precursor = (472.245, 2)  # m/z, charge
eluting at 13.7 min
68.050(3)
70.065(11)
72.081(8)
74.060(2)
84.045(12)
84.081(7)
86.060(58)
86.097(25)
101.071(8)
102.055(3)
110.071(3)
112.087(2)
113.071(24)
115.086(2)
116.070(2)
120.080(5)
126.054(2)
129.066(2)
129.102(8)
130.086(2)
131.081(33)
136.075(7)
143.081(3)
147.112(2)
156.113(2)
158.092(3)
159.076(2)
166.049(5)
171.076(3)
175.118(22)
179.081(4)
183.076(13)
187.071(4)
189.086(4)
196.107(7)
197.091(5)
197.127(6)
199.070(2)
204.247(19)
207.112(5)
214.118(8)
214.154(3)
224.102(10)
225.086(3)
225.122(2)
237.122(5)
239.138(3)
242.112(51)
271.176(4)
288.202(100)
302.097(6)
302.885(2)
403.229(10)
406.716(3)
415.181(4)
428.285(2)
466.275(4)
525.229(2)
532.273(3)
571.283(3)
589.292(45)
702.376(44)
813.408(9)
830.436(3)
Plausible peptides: {"[+42.0106]-AQLGEDIR": 0.85}
Calculated monoisotopic mass: 942.4771 Da | Share of listed intensity explained: 66% | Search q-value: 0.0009 | Protein match: TFG protein (Tfg, Q9Z1A1) | Protein's organism: Mus musculus | Precursor neutral mass: 942.475 Da | Residues whose order the peaks leave open: none
Fragment matches: 175.118: y1; 288.202: y2; 403.229: y3; 532.273: y4; 589.292: y5; 702.376: y6; 830.436: y7; 242.112: b2; 158.092: y1-NH3; 271.176: y2-NH3; 571.283: y5-H2O; 813.408: y7-NH3; 406.716: y7-H2O²⁺; 224.102: b2-H2O; 225.086: b2-NH3; 86.060: a1; 214.118: a2; 159.076: int. GE-CO; 187.071: int. GE; 302.097: int. GED; 415.181: int. LGED; 84.045: immonium E-H2O; 86.097: immonium L/I; 101.071: immonium Q; 102.055: immonium E; 112.087: immonium R-NH3

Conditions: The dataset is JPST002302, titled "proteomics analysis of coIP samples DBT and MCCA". Taxonomy: Mus musculus. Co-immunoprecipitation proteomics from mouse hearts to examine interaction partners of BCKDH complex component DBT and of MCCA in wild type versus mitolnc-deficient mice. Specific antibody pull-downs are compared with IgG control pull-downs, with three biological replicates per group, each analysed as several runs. The sample: genotype: wild type; treatment: anti-MCCA antibody pull-down. Digested with trypsin. Data were collected with HCD fragmentation on Q Exactive.